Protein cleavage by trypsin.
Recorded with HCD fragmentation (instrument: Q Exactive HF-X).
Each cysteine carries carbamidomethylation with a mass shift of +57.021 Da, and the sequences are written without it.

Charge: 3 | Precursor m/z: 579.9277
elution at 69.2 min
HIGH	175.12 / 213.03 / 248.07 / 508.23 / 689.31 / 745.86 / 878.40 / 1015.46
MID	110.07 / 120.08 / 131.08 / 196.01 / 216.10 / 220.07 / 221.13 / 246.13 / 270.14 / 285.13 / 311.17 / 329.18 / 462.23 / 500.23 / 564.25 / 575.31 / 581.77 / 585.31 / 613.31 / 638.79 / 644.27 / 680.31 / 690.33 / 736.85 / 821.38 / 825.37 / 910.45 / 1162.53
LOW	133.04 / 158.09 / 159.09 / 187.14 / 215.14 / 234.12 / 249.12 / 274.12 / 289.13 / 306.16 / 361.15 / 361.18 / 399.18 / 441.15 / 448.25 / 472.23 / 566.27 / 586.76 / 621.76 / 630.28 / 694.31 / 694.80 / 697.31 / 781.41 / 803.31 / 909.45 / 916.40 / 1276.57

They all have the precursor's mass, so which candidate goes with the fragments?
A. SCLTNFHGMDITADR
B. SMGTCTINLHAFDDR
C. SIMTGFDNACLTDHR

Answer: A

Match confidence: 0.99
Annotation: 878.40 y8; 248.07 b2; 689.31 y12^2; 508.23 y9^2; 745.86 y13^2; 1015.46 y9; 175.12 y1; 110.07 imm. H; 575.31 y5; 220.07 a2; 690.33 y6; 462.23 y4; 638.79 y11^2; 246.13 int. CL-28; 581.77 y10^2; 216.10 int. TN; 821.38 y7; 736.85 y13-18^2; 285.13 int. FH; 311.17 int. LTN-18; 329.18 int. LTN; 680.31 y12-18^2; 500.23 int. TNFH; 1162.53 y10; 120.08 imm. F; 215.14 int. LT; 361.18 y3; 361.15 b3; 1276.57 y11; 399.18 int. NFH; 187.14 int. LT-28; 274.12 int. CL; 630.28 y11-17^2; 441.15 int. HGMD; 158.09 y1-17; 133.04 imm. C(cam)